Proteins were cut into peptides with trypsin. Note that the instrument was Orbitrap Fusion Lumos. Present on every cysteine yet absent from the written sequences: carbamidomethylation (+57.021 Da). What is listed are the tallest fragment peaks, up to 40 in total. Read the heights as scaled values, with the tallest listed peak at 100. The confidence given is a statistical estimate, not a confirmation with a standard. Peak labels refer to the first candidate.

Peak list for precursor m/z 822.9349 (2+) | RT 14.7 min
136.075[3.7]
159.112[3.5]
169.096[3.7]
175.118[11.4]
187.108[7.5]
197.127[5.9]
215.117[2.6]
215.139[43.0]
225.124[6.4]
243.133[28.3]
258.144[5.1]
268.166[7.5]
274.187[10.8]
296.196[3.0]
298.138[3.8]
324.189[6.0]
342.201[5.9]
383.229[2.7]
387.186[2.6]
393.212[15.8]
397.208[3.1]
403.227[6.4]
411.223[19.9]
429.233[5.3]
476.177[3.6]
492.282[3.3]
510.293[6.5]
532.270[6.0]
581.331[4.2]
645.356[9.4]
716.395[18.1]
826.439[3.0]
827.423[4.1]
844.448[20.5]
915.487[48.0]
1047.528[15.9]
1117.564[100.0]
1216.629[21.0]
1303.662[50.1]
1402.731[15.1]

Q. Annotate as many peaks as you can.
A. 159.112 = int VS-CO | 169.096 = int VS-H2O | 175.118 = y1 | 187.108 = int VS | 215.139 = a2 | 225.124 = b2-H2O | 243.133 = b2 | 258.144 = int SVA | 274.187 = y2 | 324.189 = b3-H2O | 342.201 = b3 | 403.227 = y3 | 411.223 = b4-H2O | 429.233 = b4 | 510.293 = b5-H2O | 532.270 = y4 | 581.331 = b6-H2O | 645.356 = y5 | 716.395 = y6 | 826.439 = y7-H2O | 827.423 = y7-NH3 | 844.448 = y7 | 915.487 = y8 | 1117.564 = y10 | 1216.629 = y11 | 1303.662 = y12 | 1402.731 = y13

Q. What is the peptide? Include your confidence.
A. EIVSVAMAQALEEVR, probability 99%

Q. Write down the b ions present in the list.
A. b2, b3 and b4.

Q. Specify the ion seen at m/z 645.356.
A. The m/z 645.356 peak is y5, meaning the last 5 residues (LEEVR), charge 1+.